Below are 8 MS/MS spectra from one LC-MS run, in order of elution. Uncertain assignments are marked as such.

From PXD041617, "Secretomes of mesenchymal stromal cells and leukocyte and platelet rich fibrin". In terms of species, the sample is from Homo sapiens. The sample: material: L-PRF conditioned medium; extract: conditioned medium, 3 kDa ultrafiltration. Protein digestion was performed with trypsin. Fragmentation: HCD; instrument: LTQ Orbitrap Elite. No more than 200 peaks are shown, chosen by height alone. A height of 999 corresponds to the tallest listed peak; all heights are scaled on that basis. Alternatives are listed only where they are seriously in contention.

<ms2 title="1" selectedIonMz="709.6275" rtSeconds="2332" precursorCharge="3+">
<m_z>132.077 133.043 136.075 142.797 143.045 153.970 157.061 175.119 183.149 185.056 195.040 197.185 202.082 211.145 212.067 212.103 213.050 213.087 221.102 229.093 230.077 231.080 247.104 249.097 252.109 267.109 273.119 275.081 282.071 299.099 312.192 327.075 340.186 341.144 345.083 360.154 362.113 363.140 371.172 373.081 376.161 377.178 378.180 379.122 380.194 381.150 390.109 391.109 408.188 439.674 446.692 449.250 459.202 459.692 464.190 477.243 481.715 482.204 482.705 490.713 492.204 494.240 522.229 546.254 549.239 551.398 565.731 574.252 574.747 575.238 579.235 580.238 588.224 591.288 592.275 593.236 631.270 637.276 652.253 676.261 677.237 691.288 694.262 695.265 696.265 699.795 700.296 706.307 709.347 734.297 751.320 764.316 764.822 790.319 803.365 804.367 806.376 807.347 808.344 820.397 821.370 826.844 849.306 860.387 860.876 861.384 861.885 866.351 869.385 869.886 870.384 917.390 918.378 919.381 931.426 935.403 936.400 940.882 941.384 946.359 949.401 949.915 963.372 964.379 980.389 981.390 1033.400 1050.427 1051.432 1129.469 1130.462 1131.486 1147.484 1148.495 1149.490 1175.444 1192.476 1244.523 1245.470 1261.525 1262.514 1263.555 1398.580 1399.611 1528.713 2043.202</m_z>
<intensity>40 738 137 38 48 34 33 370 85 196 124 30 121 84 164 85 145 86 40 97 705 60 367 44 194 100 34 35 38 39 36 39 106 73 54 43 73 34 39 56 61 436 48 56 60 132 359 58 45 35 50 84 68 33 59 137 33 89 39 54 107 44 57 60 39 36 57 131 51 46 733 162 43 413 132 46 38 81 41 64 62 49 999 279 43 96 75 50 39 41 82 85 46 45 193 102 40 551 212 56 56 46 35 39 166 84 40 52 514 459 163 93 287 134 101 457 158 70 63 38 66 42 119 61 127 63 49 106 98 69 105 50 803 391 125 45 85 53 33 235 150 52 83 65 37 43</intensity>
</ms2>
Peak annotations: 175.12: y1 +R, 377.18: y3 +SD, 492.20: y4 +D, 579.24: y5 +S, 694.26: y6 +D, 807.35: y7 +L, 935.40: y8 +Q, 1050.43: y9 +D, 1147.48: y10 +P, 574.25: y10 2+, 1261.53: y11 +N, 631.27: y11 2+, 1398.58: y12 +H, 699.80: y12 2+, 764.32: y13 2+ +E, 869.39: y15 2+ +PL, 949.40: y16 2+ +C(cam), 230.08: b2 +DN, 390.11: b3 +C(cam), 866.35: b7, 980.39: b8 +N, 1192.48: b10 +PD, 273.12: y2-NH3, 360.15: y3-NH3, 677.24: y6-NH3, 790.32: y7-NH3, 917.39: y8-H2O, 918.38: y8-NH3, 459.20: y8-H2O 2+, 459.69: y8-NH3 2+, 1033.40: y9-NH3, 1129.47: y10-H2O, 1130.46: y10-NH3, 565.73: y10-NH3 2+, 691.29: y12-NH3 2+, 860.39: y15-H2O 2+, 860.88: y15-NH3 2+, 940.88: y16-NH3 2+, 212.07: b2-H2O, 213.05: b2-NH3, 373.08: b3-NH3, 1175.44: b10-NH3, 588.22: b10-NH3 2+, 652.25: b11-NH3 2+, 202.08: a2, 362.11: a3, 183.15: PL-CO internal, 211.15: PL internal, 212.10: NP internal, 213.09: PD internal, 249.10: EH-H2O internal, 252.11: HN internal, 267.11: EH internal, 275.08: NC(cam) internal, 340.19: PLE internal, 341.14: PDQ internal, 363.14: EHN-H2O internal, 371.17: C(cam)PL internal, 380.19: LEH internal, 381.15: EHN internal, 464.19: HNPD internal, 477.24: PLEH internal, 591.29: PLEHN internal, 133.04: immonium C(cam), 231.08: b2 M+1, 378.18: y3 M+1, 391.11: b3 M+1, 580.24: y5 M+1, 695.27: y6 M+1, 696.27: y6 M+2, 700.30: y12 2+ M+1, 764.82: y13 2+ M+1, 808.34: y7 M+1, 861.38: y15-NH3 2+ M+1, 861.89: y15-NH3 2+ M+2, 869.89: y15 2+ M+1, 870.38: y15 2+ M+2, 919.38: y8-NH3 M+1, 936.40: y8 M+1, 941.38: y16-NH3 2+ M+1, 981.39: b8 M+1, 1051.43: y9 M+1, 1148.50: y10 M+1, 1149.49: y10 M+2
Call: DNC(cam)PLEHNPDQLDSDSDR (99%)
PTMs: carbamidomethylation on C3; Protein: Thrombospondin-1 (THBS1, P07996); Cleavage: one end was not made by the enzyme; Order not shown by the fragments: D1-N2, P4-L5, S16-D17

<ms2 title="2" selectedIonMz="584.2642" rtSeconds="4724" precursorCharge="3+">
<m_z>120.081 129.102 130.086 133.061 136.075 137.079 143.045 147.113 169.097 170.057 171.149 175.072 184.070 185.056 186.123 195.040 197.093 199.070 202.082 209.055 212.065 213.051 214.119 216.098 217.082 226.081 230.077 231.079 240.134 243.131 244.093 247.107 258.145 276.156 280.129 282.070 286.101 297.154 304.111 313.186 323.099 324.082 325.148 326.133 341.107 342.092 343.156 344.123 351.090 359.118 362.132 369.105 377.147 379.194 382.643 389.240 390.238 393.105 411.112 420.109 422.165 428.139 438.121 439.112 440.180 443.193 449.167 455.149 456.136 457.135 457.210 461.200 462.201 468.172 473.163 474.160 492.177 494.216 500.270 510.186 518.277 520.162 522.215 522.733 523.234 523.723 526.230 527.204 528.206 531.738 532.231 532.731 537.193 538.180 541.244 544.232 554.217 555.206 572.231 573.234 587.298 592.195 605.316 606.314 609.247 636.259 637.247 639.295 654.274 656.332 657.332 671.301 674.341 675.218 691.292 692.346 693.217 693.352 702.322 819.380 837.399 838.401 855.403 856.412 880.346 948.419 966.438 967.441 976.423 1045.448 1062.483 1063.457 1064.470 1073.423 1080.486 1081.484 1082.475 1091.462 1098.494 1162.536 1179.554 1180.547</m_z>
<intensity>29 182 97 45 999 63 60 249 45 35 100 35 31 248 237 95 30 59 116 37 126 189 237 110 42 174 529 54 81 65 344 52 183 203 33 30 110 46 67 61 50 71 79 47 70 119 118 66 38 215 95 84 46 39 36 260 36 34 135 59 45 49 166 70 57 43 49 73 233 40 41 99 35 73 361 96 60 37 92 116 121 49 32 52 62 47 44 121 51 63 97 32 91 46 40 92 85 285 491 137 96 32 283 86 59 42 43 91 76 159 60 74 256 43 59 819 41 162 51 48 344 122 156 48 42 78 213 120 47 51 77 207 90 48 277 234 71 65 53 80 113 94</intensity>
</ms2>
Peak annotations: 147.11: y1 +K, 276.16: y2 +E, 389.24: y3 +L, 518.28: y4 +E, 605.32: y5 +S, 692.35: y6 +S, 855.40: y7 +Y, 966.44: y8 +E(-h2o), 1080.49: y9 +N, 1179.55: y10 +V, 230.08: b2 +DN, 359.12: b3 +E, 473.16: b4 +N, 572.23: b5 +V, 671.30: b6 +V, 129.10: y1-H2O, 130.09: y1-NH3, 258.15: y2-H2O, 500.27: y4-H2O, 587.30: y5-H2O, 674.34: y6-H2O, 837.40: y7-H2O, 948.42: y8-H2O, 1062.48: y9-H2O, 1063.46: y9-NH3, 531.74: y9-H2O 2+, 532.23: y9-NH3 2+, 1162.54: y10-NH3, 212.07: b2-H2O, 213.05: b2-NH3, 341.11: b3-H2O, 342.09: b3-NH3, 455.15: b4-H2O, 456.14: b4-NH3, 554.22: b5-H2O, 555.21: b5-NH3, 654.27: b6-NH3, 202.08: a2, 544.23: a5, 175.07: SS internal, 186.12: NV-CO internal, 199.07: SE-H2O internal, 214.12: NV internal, 216.10: NE-CO internal, 217.08: SE internal, 226.08: NE(-h2o) internal, 244.09: NE internal, 286.10: SSE-H2O internal, 304.11: SSE internal, 313.19: NVV internal, 325.15: VNE(-h2o) internal, 344.12: E(-h2o)YS-H2O internal, 362.13: E(-h2o)YS internal, 449.17: E(-h2o)YSS internal, 136.08: immonium Y, 137.08: immonium Y M+1, 231.08: b2 M+1, 457.14: b4-NH3 M+1, 532.73: y9-NH3 2+ M+1, 573.23: b5 M+1, 606.31: y5 M+1, 693.35: y6 M+1, 838.40: y7-H2O M+1, 856.41: y7 M+1, 967.44: y8 M+1, 1081.48: y9 M+1, 1180.55: y10 M+1
Call: DNENVVNE(-h2o)YSSELEK (65%) / DNENVVNEYS(-h2o)SELEK (20%)
Localization is not certain.
Protein: Fibrinogen beta chain (FGB, P02675)

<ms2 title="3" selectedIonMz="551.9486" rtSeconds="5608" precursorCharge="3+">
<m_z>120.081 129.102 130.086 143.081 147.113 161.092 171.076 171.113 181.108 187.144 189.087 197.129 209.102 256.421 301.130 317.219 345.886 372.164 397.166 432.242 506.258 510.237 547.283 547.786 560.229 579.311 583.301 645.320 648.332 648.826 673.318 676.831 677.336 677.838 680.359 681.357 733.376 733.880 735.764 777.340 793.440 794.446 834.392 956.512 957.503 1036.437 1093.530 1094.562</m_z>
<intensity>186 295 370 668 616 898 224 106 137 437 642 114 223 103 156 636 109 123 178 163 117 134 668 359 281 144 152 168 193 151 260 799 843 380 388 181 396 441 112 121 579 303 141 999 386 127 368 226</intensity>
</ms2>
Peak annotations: 147.11: y1 +K, 317.22: y3 +GL, 432.24: y4 +D, 579.31: y5 +F, 680.36: y6 +T, 793.44: y7 +L, 956.51: y8 +Y, 547.28: y9 2+ +H, 648.33: y11 2+ +MA, 676.83: y12 2+ +G, 733.38: y13 2+ +I, 189.09: b2 +ST, 129.10: y1-H2O, 130.09: y1-NH3, 171.08: b2-H2O, 161.09: a2, 171.11: IG internal, 181.11: AH-CO internal, 209.10: AH internal, 301.13: HY internal, 372.16: AHY internal, 397.17: GMAH internal, 120.08: immonium F, 547.79: y9 2+ M+1, 677.34: y12 2+ M+1, 677.84: y12 2+ M+2, 681.36: y6 M+1, 733.88: y13 2+ M+1, 794.45: y7 M+1
Call: STIGMAHYLTFDGLK (99%)
PTMs: none; Protein: von Willebrand factor (VWF, P04275); Cleavage: one end was not made by the enzyme; Order not shown by the fragments: S1-T2, M5-A6, G13-L14

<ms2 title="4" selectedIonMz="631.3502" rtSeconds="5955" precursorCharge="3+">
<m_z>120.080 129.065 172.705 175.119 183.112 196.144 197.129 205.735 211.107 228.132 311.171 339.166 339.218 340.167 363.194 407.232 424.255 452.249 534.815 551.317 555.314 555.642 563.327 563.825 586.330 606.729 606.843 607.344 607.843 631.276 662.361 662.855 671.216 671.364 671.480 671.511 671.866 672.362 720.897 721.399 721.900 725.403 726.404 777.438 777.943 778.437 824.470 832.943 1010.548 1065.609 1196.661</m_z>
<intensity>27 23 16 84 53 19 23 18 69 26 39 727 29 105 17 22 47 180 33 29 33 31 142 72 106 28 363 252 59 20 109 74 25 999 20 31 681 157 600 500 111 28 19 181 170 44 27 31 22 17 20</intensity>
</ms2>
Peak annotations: 175.12: y1 +R, 586.33: y6, 606.84: y13 2+, 671.36: y14 2+ +E, 720.90: y15 2+ +V, 777.44: y16 2+ +L, 211.11: b2 +(pyro)-EV, 339.17: b3 +Q, 452.25: b4 +L, 551.32: b5 +V, 832.94: y17-NH3 2+, 662.36: b6-H2O, 183.11: a2, 311.17: a3, 424.26: a4, 228.13: VQ internal, 340.17: b3 M+1, 607.34: y13 2+ M+1, 607.84: y13 2+ M+2, 671.87: y14 2+ M+1, 672.36: y14 2+ M+2, 721.40: y15 2+ M+1, 721.90: y15 2+ M+2, 777.94: y16 2+ M+1, 778.44: y16 2+ M+2
Call: (pyro)-EVQLVETGGGLIQPGGSLR (40%)

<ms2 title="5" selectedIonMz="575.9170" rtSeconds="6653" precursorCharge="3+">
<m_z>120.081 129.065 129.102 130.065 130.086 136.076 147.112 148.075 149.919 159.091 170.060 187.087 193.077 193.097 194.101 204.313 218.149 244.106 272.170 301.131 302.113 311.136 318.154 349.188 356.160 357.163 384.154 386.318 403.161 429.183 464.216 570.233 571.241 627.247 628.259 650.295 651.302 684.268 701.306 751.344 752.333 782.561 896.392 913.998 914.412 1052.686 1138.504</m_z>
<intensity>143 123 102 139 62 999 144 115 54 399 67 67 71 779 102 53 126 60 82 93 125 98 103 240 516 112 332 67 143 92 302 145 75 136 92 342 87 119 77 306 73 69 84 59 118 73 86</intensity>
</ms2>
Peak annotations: 147.11: y1 +K, 218.15: y2 +A, 349.19: y3 +M, 464.22: y4 +D, 650.30: y5 +W, 751.34: y6 +T, 914.41: y7 +Y, 384.15: b2 +(cam)-YY, 570.23: b3 +W, 627.25: b4 +G, 684.27: b5 +G, 129.10: y1-H2O, 130.09: y1-NH3, 896.39: y7-H2O, 1138.50: y10-H2O, 193.10: a1, 356.16: a2, 244.11: WG internal, 301.13: WGG internal, 302.11: WD internal, 403.16: TWD internal, 429.18: WGGQ internal, 136.08: immonium Y, 159.09: immonium W, 194.10: a1 M+1, 357.16: a2 M+1, 571.24: b3 M+1, 651.30: y5 M+1
Call: (cam)-YYWGGQYTWDMAK (75%)

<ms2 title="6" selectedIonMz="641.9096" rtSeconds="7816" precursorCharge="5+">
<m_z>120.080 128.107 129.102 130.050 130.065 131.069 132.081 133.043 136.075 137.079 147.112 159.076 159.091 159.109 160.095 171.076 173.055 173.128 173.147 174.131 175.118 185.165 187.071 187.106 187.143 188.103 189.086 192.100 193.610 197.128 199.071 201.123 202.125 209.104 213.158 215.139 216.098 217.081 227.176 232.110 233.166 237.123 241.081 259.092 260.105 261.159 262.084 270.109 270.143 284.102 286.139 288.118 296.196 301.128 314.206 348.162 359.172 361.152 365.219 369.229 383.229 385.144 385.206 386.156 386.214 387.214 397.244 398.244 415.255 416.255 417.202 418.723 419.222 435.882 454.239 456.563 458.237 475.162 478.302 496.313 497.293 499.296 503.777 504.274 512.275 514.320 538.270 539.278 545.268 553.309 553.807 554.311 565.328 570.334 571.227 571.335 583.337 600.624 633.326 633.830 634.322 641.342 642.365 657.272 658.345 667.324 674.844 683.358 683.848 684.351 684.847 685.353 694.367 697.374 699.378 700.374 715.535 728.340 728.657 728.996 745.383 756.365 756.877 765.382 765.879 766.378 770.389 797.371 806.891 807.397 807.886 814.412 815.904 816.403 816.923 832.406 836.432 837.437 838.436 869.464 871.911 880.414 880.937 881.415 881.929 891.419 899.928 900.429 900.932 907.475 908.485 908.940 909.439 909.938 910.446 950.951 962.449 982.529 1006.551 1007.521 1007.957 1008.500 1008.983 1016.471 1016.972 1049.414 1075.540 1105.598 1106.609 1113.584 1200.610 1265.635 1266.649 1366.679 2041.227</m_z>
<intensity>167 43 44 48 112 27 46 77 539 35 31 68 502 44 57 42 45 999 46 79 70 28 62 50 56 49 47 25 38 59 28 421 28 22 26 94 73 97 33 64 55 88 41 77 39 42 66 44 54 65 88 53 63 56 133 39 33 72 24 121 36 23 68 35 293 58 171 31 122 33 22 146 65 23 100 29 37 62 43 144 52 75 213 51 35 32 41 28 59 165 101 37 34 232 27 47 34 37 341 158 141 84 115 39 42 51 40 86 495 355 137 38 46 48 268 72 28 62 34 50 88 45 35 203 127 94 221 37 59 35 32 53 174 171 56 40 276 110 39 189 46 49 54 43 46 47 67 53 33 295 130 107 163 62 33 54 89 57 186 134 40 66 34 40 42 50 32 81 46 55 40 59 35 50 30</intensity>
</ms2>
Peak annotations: 175.12: y1 +R, 386.21: y3 +PN, 193.61: y3 2+, 499.30: y4 +L, 570.33: y5 +A, 699.38: y6 +E, 836.43: y7 +H, 418.72: y7 2+, 907.48: y8 +A, 454.24: y8 2+, 1006.55: y9 +V, 503.78: y9 2+, 1105.60: y10 +V, 553.31: y10 2+, 1265.64: y11 +C(cam), 633.33: y11 2+, 1366.68: y12 +T, 683.85: y12 2+, 765.38: y13 2+ +Y, 815.90: y14 2+ +T, 880.41: y15 2+ +E, 908.94: y16 2+ +G, 1016.47: y18 2+ +NT, 201.12: b2 +SI, 314.21: b3 +L, 415.26: b4 +T, 514.32: b5 +V, 674.84: y12-H2O 2+, 756.37: y13-H2O 2+, 756.88: y13-NH3 2+, 806.89: y14-H2O 2+, 871.91: y15-NH3 2+, 899.93: y16-H2O 2+, 950.95: y17-NH3 2+, 1007.96: y18-NH3 2+, 296.20: b3-H2O, 397.24: b4-H2O, 496.31: b5-H2O, 583.34: b6-H2O, 173.13: a2, 159.08: TG internal, 187.07: GE internal, 187.11: VS internal, 187.14: LT-CO internal, 188.10: NT-CO internal, 189.09: SE-CO internal, 197.13: LT-H2O internal, 199.07: SE-H2O internal, 209.10: AH internal, 215.14: LT internal, 216.10: NT internal, 217.08: SE internal, 227.18: IL internal, 232.11: C(cam)V-CO internal, 241.08: EE-H2O internal, 259.09: EE internal, 260.11: C(cam)V internal, 262.08: TC(cam) internal, 270.11: TGE-H2O internal, 288.12: TGE internal, 301.13: WN internal, 359.17: C(cam)VV internal, 361.15: TC(cam)V internal, 133.04: immonium C(cam), 136.08: immonium Y, 159.09: immonium W, 137.08: immonium Y M+1, 160.10: immonium W M+1, 174.13: a2 M+1, 202.13: b2 M+1, 387.21: y3 M+1, 398.24: b4-H2O M+1, 416.26: b4 M+1, 419.22: y7 2+ M+1, 504.27: y9 2+ M+1, 553.81: y10 2+ M+1, 554.31: y10 2+ M+2, 571.34: y5 M+1, 633.83: y11 2+ M+1, 684.35: y12 2+ M+1, 684.85: y12 2+ M+2, 685.35: y12 2+ M+3, 765.88: y13 2+ M+1, 766.38: y13 2+ M+2, 807.40: y14-H2O 2+ M+1, 816.40: y14 2+ M+1, 837.44: y7 M+1, 838.44: y7 M+2, 900.43: y16-H2O 2+ M+1, 900.93: y16-H2O 2+ M+2, 908.49: y8 M+1, 909.44: y16 2+ M+1, 909.94: y16 2+ M+2, 910.45: y16 2+ M+3, 1016.97: y18 2+ M+1, 1106.61: y10 M+1, 1266.65: y11 M+1
Call: SILTVSEEEWNTGETYTC(cam)VVAHEALPNR (99%)
PTMs: carbamidomethylation on C18; Protein: Immunoglobulin heavy constant mu (IGHM, P01871); Cleavage: one end was not made by the enzyme; Order not shown by the fragments: S1-I2, S6-W10, N11-T12, P26-N27

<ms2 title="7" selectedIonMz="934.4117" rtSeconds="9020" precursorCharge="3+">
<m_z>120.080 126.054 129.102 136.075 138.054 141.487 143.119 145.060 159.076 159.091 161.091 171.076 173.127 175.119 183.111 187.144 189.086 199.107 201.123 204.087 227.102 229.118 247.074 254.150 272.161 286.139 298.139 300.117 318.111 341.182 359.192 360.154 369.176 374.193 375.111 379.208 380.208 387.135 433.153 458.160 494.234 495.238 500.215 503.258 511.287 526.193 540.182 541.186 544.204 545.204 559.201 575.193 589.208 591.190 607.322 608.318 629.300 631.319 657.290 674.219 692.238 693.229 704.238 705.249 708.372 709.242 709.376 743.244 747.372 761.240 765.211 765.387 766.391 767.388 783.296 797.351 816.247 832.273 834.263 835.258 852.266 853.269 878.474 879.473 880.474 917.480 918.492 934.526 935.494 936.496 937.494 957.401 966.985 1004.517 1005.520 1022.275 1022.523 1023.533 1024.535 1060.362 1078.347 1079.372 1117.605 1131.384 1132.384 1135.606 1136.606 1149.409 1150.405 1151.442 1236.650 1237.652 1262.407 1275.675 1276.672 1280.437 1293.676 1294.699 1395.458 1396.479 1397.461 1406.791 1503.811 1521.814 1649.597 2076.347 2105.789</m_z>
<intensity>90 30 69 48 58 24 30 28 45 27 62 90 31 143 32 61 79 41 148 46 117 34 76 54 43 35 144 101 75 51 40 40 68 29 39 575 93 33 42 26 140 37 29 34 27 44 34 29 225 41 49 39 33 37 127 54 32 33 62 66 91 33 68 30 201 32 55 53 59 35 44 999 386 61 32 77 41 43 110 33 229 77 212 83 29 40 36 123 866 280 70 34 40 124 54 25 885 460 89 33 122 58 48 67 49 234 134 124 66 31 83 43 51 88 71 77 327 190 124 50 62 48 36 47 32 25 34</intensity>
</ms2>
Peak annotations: 175.12: y1 +R, 379.21: y3 +GF, 494.23: y4 +D, 607.32: y5 +L, 708.37: y6 +T, 765.39: y7 +G, 878.47: y8 +I, 1022.52: y10 +SG, 1135.61: y11 +L, 1236.65: y12 +T, 1293.68: y13 +G, 1521.81: y15 +DL, 189.09: b2 +TS, 433.15: b4 +ED, 692.24: b7 +GSD, 852.27: b8 +C(cam), 1078.35: b10 +PE, 1149.41: b11 +A, 1280.44: b12 +M, 1395.46: b13 +D, 747.37: y7-H2O, 374.19: y7-H2O 2+, 917.48: y9-H2O, 1004.52: y10-H2O, 503.26: y10-NH3 2+, 1117.61: y11-H2O, 1275.68: y13-H2O, 966.99: y19-NH3 2+, 171.08: b2-H2O, 300.12: b3-H2O, 559.20: b6-H2O, 674.22: b7-H2O, 834.26: b8-H2O, 1060.36: b10-H2O, 1131.38: b11-H2O, 1262.41: b12-H2O, 161.09: a2, 145.06: GS internal, 159.08: GT internal, 173.13: LS-CO internal, 183.11: LS-H2O internal, 199.11: PE-CO internal, 201.12: LS internal, 227.10: PE internal, 229.12: DL internal, 247.07: MD internal, 254.15: LGT-H2O internal, 272.16: LGT internal, 286.14: DLG internal, 298.14: PEA internal, 318.11: AMD internal, 359.19: GTLS internal, 375.11: DGSD internal, 387.14: C(cam)PE internal, 544.20: PEAMD internal, 657.29: PEAMDL internal, 120.08: immonium F, 495.24: y4 M+1, 545.20: PEAMD internal M+1, 709.38: y6 M+1, 766.39: y7 M+1, 767.39: y7 M+2, 835.26: b8-H2O M+1, 853.27: b8 M+1, 879.47: y8 M+1, 880.47: y8 M+2, 1005.52: y10-H2O M+1, 1023.53: y10 M+1, 1024.54: y10 M+2, 1132.38: b11-H2O M+1, 1136.61: y11 M+1, 1150.41: b11 M+1, 1237.65: y12 M+1, 1276.67: y13-H2O M+1
Call: TSEDGSDC(cam)PEAMDLGTLSGIGTLDGFR (99%)
PTMs: carbamidomethylation on C8; Protein: Fibrinogen alpha chain (FGA, P02671); Cleavage: one end was not made by the enzyme; Order not shown by the fragments: T1-S2, E3-D4, G5-D7, P9-E10, S18-G19, G25-F26

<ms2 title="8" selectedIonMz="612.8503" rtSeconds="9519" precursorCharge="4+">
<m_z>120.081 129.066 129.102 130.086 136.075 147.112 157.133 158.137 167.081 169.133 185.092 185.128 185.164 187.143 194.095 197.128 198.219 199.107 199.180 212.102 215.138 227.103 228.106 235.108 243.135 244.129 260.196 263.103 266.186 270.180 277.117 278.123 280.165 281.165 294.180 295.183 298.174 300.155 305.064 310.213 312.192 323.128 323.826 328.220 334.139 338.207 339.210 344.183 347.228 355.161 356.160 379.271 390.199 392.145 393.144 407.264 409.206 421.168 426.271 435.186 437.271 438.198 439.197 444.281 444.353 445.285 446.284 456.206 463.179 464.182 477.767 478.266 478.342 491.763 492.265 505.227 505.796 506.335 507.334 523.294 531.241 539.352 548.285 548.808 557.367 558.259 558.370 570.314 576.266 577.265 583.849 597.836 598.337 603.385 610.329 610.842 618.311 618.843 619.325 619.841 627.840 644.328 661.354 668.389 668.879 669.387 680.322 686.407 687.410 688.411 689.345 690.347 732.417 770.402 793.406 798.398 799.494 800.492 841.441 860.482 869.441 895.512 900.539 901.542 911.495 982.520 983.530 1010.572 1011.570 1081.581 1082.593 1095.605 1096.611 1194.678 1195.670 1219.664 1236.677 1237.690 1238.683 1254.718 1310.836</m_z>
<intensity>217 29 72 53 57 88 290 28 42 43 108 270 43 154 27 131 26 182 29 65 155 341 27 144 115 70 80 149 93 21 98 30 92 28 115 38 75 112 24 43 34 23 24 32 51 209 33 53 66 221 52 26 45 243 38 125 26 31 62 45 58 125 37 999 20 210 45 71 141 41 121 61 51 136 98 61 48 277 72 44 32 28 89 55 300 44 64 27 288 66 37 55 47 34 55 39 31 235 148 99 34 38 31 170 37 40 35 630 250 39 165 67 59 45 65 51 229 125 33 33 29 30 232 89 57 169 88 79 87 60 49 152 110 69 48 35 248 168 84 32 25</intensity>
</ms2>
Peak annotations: 147.11: y1 +K, 260.20: y2 +I, 347.23: y3 +S, 444.28: y4 +P, 557.37: y5 +I, 686.41: y6 +E, 799.49: y7 +I, 900.54: y8 +T, 570.31: y10 2+ +E(-h2o)Q, 1236.68: y11 +P, 618.84: y11 2+, 185.13: b2 +IA, 300.16: b3 +D, 576.27: b5 +FE, 689.35: b6 +L, 129.10: y1-H2O, 130.09: y1-NH3, 426.27: y4-H2O, 539.35: y5-H2O, 270.18: y5-H2O 2+, 1011.57: y9-NH3, 505.80: y9-H2O 2+, 1219.66: y11-NH3, 610.33: y11-NH3 2+, 558.26: b5-H2O, 869.44: b8-H2O, 982.52: b9-H2O, 1095.61: b10-H2O, 1194.68: b11-H2O, 157.13: a2, 661.35: a6, 167.08: PS-H2O internal, 169.13: VP-CO internal, 185.09: PS internal, 187.14: TI-CO internal, 197.13: VP internal, 199.11: PT internal, 215.14: TI internal, 235.11: DF-CO internal, 243.14: EL internal, 263.10: DF internal, 277.12: FE internal, 280.17: IPS-H2O internal, 294.18: LPT-H2O internal, 298.17: IPS internal, 310.21: IVP internal, 312.19: LPT internal, 328.22: TII internal, 334.14: ADF internal, 344.18: TIE internal, 390.20: FEL internal, 392.15: DFE internal, 438.20: PE(-h2o)QT internal, 463.18: ADFE internal, 505.23: DFEL internal, 680.32: PE(-h2o)QTIE internal, 120.08: immonium F, 158.14: a2 M+1, 278.12: FE internal M+1, 281.17: IPS-H2O internal M+1, 295.18: LPT-H2O internal M+1, 439.20: PE(-h2o)QT internal M+1, 445.29: y4 M+1, 446.28: y4 M+2, 464.18: ADFE internal M+1, 558.37: y5 M+1, 577.27: b5 M+1, 687.41: y6 M+1, 688.41: y6 M+2, 690.35: b6 M+1, 800.49: y7 M+1, 901.54: y8 M+1, 983.53: b9-H2O M+1, 1096.61: b10-H2O M+1, 1237.69: y11 M+1, 1238.68: y11 M+2
Call: IADFELPTIIVPE(-h2o)QTIEIPSIK (55%) / IADFELPT(-h2o)IIVPEQTIEIPSIK (25%)
Localization is not certain.